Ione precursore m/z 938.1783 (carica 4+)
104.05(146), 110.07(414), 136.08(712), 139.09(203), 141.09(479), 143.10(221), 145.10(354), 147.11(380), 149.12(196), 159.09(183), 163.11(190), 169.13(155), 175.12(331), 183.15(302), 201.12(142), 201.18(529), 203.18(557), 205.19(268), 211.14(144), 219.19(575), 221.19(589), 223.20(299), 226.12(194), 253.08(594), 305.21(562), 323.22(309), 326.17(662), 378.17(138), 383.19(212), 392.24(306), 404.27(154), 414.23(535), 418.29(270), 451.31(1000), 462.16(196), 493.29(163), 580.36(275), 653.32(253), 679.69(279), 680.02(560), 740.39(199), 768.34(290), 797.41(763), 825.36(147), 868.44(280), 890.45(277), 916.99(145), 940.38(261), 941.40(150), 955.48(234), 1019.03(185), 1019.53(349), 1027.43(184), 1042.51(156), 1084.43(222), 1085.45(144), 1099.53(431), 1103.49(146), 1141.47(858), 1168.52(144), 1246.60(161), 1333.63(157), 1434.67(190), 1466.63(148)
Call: [+304.2054]-STC[+57.0215]N[+0.9840]GDSGGPLN[+0.9840]LNGMTYGITSFGSSAGC[+57.0215]EK[+304.2054], moderate, 65% or [+304.2054]-STC[+57.0215]N[+0.9840]GDSGGPLNLN[+0.9840]GMTYGITSFGSSAGC[+57.0215]EK[+304.2054], very low, 30%
Explained peaks for the leading candidate: 104.05 immonium M, 136.08 immonium Y, 326.17 int(PLN[+0.9840]), 383.19 int(GPLN[+0.9840]), 392.24 b1, 451.31 y1, 493.29 b2, 580.36 y2, 653.32 b3, 740.39 y3, 768.34 b4, 797.41 y4, 825.36 b5, 868.44 y5, 940.38 b6, 955.48 y6, 1027.43 b7, 1042.51 y7, 1084.43 b8, 1099.53 y8, 1141.47 b9, 1246.60 y9, 1333.63 y10, 1434.67 y11, 1466.63 b12

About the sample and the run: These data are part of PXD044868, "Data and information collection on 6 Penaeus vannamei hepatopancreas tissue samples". This one is from Penaeus vannamei. Experimental condition: material: hepatopancreas; treatment: white spot syndrome virus infection; time: 12 h post infection. Protein cleavage by trypsin. The experiment used Q Exactive HF as its mass spectrometer.